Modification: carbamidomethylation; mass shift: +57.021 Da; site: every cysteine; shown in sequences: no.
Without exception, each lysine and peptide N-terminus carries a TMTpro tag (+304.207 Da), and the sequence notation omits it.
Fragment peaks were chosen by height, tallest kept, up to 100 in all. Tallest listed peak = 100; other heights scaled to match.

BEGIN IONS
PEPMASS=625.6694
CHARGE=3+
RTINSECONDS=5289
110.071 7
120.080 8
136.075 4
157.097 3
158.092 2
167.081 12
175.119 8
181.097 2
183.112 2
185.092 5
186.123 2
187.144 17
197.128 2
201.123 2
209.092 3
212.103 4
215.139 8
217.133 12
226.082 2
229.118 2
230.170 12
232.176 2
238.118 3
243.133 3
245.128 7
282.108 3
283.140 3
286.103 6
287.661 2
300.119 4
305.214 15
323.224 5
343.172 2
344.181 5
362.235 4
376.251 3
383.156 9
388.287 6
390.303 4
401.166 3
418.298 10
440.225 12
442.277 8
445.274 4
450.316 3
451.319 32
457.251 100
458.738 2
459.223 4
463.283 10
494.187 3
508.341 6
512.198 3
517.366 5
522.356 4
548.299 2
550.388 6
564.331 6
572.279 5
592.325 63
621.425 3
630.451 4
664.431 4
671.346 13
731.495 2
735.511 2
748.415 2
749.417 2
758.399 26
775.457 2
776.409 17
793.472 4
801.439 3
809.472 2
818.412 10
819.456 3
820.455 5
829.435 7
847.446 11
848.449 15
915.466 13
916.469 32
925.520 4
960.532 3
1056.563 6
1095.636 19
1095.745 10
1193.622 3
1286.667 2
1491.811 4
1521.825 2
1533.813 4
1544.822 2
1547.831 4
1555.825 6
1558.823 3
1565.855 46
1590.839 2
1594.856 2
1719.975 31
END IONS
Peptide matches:
1. GTEPSALPFVDPNAR, probability 99%
PTMs: only the fixed ones
Precursor error: +0.3 ppm
Share of listed intensity explained: 42%
Backbone bonds with an ion: 11 of 14
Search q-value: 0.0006
Source protein: Multifunctional protein CAD (Cad, B2RQC6)
Residues: 142-156
Taxon: Mus musculus
Assigned peaks: y4 at 457.25, b3 at 592.33, b5-H2O at 758.40, b5 at 776.41, tag ion at 305.21, y8 at 915.47, y6 at 671.35, y4-NH3 at 440.23, b6 at 847.45, y7 at 818.41, b2 at 463.28, y1 at 175.12, immonium F at 120.08, b6-H2O at 829.44, a3 at 564.33, y5 at 572.28, b2-H2O at 445.27, b1 at 362.24, int PFVD at 459.22, int PNA at 283.14, b7 at 960.53, a6 at 819.46, y1-NH3 at 158.09, a5 at 748.42, y3-NH3 at 343.17

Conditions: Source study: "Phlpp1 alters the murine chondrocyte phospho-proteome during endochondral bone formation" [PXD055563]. The analysed material came from Mus musculus. Sample conditions: material: chondrocytes; extract: total protein (unenriched); fraction: 12. Enzymatic digestion was performed using trypsin. The instrument used was Orbitrap Fusion Lumos.